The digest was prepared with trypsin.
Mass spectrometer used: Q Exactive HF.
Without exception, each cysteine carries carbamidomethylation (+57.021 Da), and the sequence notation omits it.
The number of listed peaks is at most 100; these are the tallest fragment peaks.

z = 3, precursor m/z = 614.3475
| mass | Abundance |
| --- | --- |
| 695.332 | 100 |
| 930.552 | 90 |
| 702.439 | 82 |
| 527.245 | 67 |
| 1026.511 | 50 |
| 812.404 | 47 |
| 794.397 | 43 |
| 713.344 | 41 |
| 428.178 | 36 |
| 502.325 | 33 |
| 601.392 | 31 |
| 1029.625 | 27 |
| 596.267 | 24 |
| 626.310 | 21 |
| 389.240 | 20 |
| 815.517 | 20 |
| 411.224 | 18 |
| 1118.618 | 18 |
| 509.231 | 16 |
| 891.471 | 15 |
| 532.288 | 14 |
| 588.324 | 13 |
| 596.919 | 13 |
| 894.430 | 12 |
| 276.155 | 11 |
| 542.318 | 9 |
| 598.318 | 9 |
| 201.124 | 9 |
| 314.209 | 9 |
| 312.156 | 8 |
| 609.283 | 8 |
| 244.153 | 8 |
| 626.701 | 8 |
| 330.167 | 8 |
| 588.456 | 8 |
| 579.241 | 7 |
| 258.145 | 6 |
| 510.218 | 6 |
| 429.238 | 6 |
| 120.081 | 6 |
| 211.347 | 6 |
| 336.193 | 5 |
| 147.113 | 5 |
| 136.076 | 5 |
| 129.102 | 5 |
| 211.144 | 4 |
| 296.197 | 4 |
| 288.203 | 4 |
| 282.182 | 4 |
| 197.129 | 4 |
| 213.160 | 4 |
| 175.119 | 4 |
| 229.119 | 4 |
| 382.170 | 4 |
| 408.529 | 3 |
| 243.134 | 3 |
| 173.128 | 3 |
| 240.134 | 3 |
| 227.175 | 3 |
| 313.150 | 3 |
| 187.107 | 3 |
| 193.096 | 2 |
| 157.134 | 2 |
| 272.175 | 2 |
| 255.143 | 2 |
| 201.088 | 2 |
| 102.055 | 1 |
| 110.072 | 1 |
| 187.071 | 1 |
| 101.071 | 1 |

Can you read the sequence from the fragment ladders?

Precursor: m/z 614.3475; charge: 3+; neutral mass: 1840.021 Da.

Series: y; read from: C-terminus; start: water plus a proton (19.018):
y1 147.113: +128.095 = K
y2 276.155: +129.042 = E
y3 389.240: +113.085 = L/I
y4 502.325: +113.085 = L/I
y5 601.392: +99.067 = V
y6 702.439: +101.047 = T
y7 815.517: +113.078 = L/I
y8 930.552: +115.035 = D
y9 1029.625: +99.073 = V
Remaining mass between the last y ion and MH+: 811.40 = a stretch that the mass alone does not identify

Beginning at a proton (1.007), read the b ions from the N-terminus:
b2 197.129: +196.122 = a gap consistent with P + V
b? 527.245: +330.116 = a stretch that the mass alone does not identify
b? 626.310: +99.065 = V
b? 713.344: +87.034 = S
b? 812.404: +99.060 = V
b? 1026.511: +214.107 = a gap consistent with D + V

From these steps alone: {196.122}{330.116}VSVVDLTVLLEK. I and L are not distinguished.

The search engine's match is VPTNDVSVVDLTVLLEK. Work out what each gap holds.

196.122 Da is VP, whose residues add up to 196.121.
330.116 Da is TND, whose residues add up to 330.118.
The whole peptide comes to 1840.019 Da, against 1840.021 measured.

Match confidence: almost certain, 98%
Interpreted peaks: 695.33 = b(7)-H2O; 930.55 = y(8); 702.44 = y(6); 527.25 = b(5); 1026.51 = b(10); 812.40 = b(8); 794.40 = b(8)-H2O; 713.34 = b(7); 428.18 = int PTND; 502.33 = y(4); 601.39 = y(5); 1029.63 = y(9); 626.31 = b(6); 389.24 = y(3); 815.52 = y(7); 509.23 = b(5)-H2O; 276.16 = y(2); 598.32 = a(6); 201.12 = int TV; 314.21 = int LTV; 312.16 = int DLT-H2O; 609.28 = b(6)-NH3; 330.17 = int DLT; 258.15 = y(2)-H2O; 510.22 = b(5)-NH3; 429.24 = int VDLT; 147.11 = y(1); 129.10 = y(1)-H2O; 296.20 = int LTV-H2O; 197.13 = b(2); 213.16 = int VL; 229.12 = int DL; 243.13 = int LE; 173.13 = int TV-CO; 227.18 = int LL; 313.15 = int PTN; 187.11 = int VS; 102.06 = imm. E